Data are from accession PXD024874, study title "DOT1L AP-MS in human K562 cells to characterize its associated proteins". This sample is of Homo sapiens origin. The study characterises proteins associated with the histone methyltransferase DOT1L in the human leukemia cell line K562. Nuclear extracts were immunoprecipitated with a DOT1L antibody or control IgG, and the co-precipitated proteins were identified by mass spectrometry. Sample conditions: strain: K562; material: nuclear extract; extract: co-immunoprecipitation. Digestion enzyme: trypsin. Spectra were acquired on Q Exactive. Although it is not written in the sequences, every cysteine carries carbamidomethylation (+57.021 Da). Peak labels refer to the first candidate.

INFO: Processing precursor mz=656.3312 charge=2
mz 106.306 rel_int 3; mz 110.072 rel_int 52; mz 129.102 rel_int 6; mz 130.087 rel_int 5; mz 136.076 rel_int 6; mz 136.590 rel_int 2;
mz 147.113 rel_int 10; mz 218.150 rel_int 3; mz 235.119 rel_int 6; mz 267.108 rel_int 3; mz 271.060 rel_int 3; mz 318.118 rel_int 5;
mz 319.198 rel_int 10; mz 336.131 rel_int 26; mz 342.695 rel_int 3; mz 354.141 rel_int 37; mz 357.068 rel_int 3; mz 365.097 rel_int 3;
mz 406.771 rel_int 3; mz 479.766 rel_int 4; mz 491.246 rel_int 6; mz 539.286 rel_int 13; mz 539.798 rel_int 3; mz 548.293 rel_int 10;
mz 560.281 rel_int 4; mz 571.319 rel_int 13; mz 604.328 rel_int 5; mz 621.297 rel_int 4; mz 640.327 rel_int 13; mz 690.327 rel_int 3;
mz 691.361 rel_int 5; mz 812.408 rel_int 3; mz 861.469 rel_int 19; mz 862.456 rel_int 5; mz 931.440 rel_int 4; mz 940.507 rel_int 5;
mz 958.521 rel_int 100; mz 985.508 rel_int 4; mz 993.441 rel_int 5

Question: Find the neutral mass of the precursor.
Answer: Using (m/z − 1.00728) × 2, the mass is 1310.648 Da.

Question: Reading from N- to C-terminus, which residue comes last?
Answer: Lysine (K).

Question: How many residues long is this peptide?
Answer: 13 residues.

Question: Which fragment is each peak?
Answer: 110.072 = H immonium; 129.102 = y1-H2O; 130.087 = y1-NH3; 147.113 = y1; 218.150 = y2; 235.119 = int HP; 267.108 = int EH; 319.198 = y3; 336.131 = b3-H2O; 354.141 = b3; 479.766 = y10++; 491.246 = y5; 539.286 = y11-H2O++; 548.293 = y11++; 604.328 = y6; 621.297 = b6; 690.327 = b7-H2O; 691.361 = y7; 861.469 = y9; 940.507 = y10-H2O; 958.521 = y10

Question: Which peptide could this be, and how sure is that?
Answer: SEHPGLSIGDTAK
Est. probability: 99%

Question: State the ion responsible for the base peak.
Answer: The signal at m/z 958.521 is annotated y10: the last 10 residues (PGLSIGDTAK), charge 1+.